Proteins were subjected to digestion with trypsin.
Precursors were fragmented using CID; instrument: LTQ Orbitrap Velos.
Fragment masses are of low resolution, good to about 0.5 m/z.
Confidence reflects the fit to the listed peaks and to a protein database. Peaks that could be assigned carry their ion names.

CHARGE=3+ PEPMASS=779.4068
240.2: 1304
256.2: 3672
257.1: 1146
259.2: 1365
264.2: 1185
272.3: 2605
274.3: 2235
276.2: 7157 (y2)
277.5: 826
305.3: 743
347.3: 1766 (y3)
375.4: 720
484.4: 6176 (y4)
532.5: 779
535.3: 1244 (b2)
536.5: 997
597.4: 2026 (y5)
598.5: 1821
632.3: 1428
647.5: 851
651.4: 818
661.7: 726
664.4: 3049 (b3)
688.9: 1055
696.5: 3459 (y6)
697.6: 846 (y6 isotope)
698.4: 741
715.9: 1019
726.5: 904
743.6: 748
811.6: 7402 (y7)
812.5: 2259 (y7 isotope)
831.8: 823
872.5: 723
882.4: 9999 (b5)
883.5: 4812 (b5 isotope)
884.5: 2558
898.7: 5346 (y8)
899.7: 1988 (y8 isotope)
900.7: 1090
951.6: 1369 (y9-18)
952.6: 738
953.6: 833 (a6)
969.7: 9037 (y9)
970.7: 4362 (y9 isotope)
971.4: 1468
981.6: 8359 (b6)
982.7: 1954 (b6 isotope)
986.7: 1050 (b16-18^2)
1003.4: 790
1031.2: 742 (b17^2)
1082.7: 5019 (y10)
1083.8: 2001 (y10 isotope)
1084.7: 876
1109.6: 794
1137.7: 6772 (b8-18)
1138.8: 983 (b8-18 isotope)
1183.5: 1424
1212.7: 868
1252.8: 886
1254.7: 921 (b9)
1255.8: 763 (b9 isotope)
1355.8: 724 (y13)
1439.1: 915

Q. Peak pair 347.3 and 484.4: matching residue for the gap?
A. The residue matching the gap of 137.1 is histidine (H), residue mass 137.1.

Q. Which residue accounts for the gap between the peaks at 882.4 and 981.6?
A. The difference is 99.2, which corresponds to valine (V), residue mass 99.1.

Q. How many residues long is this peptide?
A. 19 residues.

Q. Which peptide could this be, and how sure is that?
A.
  [iTRAQ8plex]-DDEFAVSSVLASDVIHATR | almost certain, 99%

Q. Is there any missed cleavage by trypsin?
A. The peptide contains none.

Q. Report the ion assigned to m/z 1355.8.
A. m/z 1355.8 is due to y13, that is, the last 13 residues (SSVLASDVIHATR), charge 1+.

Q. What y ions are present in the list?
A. y2, y3, y4, y5, y6, y7, y8, y9, y10 and y13.